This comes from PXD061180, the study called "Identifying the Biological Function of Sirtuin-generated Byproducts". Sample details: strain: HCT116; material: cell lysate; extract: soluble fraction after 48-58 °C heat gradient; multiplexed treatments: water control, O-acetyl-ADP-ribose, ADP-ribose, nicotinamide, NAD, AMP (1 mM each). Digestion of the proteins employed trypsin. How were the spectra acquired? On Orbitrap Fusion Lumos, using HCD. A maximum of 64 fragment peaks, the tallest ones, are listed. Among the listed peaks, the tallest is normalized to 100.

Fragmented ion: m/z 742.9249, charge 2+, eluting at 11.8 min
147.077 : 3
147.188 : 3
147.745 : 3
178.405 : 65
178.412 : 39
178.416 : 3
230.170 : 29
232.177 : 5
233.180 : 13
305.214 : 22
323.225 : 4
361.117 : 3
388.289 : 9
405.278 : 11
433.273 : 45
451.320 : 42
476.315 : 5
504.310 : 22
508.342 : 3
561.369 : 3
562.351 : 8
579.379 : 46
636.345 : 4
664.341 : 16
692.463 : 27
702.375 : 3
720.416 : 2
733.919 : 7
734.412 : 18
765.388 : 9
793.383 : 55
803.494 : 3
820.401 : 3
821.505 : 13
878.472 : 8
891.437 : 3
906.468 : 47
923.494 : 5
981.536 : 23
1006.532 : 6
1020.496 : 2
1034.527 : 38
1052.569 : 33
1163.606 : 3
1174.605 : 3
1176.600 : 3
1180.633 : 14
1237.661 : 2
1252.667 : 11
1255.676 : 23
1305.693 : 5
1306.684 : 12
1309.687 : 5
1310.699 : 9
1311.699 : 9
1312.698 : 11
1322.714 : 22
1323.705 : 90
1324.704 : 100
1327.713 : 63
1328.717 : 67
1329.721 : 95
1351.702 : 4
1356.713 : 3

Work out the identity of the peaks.
m/z 451.320: y1
m/z 579.379: y2
m/z 692.463: y3
m/z 821.505: y4
m/z 981.536: y5
m/z 1052.569: y6
m/z 433.273: b1
m/z 504.310: b2
m/z 664.341: b3
m/z 793.383: b4
m/z 906.468: b5
m/z 1034.527: b6
m/z 561.369: y2-H2O
m/z 562.351: y2-NH3
m/z 803.494: y4-H2O
m/z 405.278: a1
m/z 476.315: a2
m/z 636.345: a3
m/z 765.388: a4
m/z 878.472: a5
m/z 1006.532: a6
m/z 733.919: prec-H2O²⁺
m/z 734.412: prec-NH3²⁺
m/z 361.117: internal-AC[Carbamidomethyl]E
m/z 305.214: whole tag

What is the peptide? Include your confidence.
[TMTpro]-QAC[Carbamidomethyl]EIQK[TMTpro] 99%

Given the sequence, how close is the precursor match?
The mass error is +2.6 ppm, as the calculated m/z is 742.9230.

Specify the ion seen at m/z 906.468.
The ion b5 gives the peak at m/z 906.468; it corresponds to the first 5 residues (QACEI), charge 1+.

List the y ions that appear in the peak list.
y1, y2, y3, y4, y5 and y6.